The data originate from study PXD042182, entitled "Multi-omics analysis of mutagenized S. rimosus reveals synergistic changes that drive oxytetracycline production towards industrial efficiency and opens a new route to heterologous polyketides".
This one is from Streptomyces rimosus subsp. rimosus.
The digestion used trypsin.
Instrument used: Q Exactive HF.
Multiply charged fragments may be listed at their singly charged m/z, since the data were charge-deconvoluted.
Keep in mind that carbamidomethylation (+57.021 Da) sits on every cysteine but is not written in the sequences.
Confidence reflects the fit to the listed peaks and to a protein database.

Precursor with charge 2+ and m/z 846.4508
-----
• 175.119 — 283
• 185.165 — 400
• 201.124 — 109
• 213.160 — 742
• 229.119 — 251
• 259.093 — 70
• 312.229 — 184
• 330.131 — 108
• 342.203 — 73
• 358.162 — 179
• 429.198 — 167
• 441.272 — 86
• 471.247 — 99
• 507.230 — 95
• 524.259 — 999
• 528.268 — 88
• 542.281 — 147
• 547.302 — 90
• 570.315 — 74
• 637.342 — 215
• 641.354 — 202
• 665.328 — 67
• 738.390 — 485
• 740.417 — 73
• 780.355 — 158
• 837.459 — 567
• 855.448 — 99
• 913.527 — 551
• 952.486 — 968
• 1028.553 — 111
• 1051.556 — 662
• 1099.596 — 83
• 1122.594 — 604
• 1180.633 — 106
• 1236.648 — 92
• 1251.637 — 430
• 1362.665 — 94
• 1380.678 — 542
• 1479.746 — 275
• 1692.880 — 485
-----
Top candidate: VLVEEAVDVTLPHDR, probability 0.99
PTMs: none
Monoisotopic mass: 1690.8890 Da
Share of listed intensity explained: 82%
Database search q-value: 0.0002
Protein: Phenylalanine--tRNA ligase alpha subunit (pheS, A0ABY3ZAG5)
Residues: 103-117
Taxon: Streptomyces rimosus
Measured neutral mass: 1690.887 Da
Order not fixed by the main ion series: V1-L2, P12-D14
Explained peaks: 175.119 [y1], 185.165 [a2], 201.124 [internal-VT], 213.160 [b2], 229.119 [internal-VE], 259.093 [internal-EE], 312.229 [b3], 330.131 [internal-EEA], 342.203 [internal-LVE], 358.162 [internal-VEE], 429.198 [internal-VEEA], 441.272 [b4], 471.247 [internal-LVEE], 507.230 [y4-NH3], 524.259 [y4], 570.315 [b5], 637.342 [y5], 641.354 [b6], 738.390 [y6], 740.417 [b7], 837.459 [y7], 855.448 [b8], 952.486 [y8], 1051.556 [y9], 1122.594 [y10], 1251.637 [y11], 1362.665 [y12-H2O], 1380.678 [y12], 1479.746 [y13]